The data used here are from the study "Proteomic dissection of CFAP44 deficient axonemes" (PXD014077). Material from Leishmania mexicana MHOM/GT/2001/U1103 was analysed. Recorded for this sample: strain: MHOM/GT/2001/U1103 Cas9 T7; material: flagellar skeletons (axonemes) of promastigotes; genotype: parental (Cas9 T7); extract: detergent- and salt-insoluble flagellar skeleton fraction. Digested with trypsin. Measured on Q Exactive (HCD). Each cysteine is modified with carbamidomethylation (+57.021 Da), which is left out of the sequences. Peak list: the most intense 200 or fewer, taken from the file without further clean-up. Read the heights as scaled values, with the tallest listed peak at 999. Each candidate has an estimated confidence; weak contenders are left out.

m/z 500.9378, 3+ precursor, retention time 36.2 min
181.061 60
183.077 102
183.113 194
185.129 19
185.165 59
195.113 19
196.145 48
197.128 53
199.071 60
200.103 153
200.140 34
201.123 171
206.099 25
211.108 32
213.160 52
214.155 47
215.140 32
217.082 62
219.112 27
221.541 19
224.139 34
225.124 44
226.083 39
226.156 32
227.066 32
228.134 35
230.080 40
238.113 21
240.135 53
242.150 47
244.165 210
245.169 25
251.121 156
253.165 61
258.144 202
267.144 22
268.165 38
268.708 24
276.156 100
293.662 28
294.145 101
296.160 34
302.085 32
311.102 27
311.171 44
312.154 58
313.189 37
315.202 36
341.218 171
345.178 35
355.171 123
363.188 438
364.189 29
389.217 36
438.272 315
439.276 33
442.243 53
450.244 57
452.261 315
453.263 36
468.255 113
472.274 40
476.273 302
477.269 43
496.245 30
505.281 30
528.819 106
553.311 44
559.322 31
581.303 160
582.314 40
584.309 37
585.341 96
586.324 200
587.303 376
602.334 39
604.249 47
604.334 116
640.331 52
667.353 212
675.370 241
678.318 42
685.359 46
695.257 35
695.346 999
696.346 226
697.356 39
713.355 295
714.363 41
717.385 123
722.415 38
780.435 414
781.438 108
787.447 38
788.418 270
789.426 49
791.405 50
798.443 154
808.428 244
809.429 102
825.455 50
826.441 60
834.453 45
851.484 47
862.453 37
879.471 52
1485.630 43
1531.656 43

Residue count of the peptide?
Its length is 13 residues.

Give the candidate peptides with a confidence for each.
{"EALRENLAQLSEK": "almost certain, 99%"}

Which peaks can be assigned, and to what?
b2-H2O 183.077 | LS-H2O internal 183.113 | AL internal 185.129 | SE-H2O internal 199.071 | AQ internal 200.103 | NL-CO internal 200.140 | LS internal 201.123 | QL-CO internal 214.155 | SE internal 217.082 | NL internal 228.134 | QL internal 242.150 | y2-H2O 258.144 | y2 276.156 | y5-H2O^2+ 293.662 | b3-H2O 296.160 | LAQ internal 313.189 | y3-H2O 345.178 | y3 363.188 | y3 isotope 364.189 | b4-H2O 452.261 | b4-H2O isotope 453.263 | y4 476.273 | b5-H2O 581.303 | y5-H2O 586.324 | y5-NH3 587.303 | y5 604.334 | y6 675.370 | a6 685.359 | b6-H2O 695.346 | b6-H2O isotope 696.346 | b6-H2O 2nd isotope 697.356 | b6 713.355 | b6 isotope 714.363 | a7 798.443 | b7-H2O 808.428 | b7-H2O isotope 809.429 | b7 826.441 | b8-H2O 879.471

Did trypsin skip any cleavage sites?
Missed cleavages: 1; C-terminal to R4.

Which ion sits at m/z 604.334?
m/z 604.334 represents y5, namely the last 5 residues (QLSEK), charge 1+.

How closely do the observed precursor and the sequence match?
The error is -1.9 ppm, given a calculated m/z of 500.9387.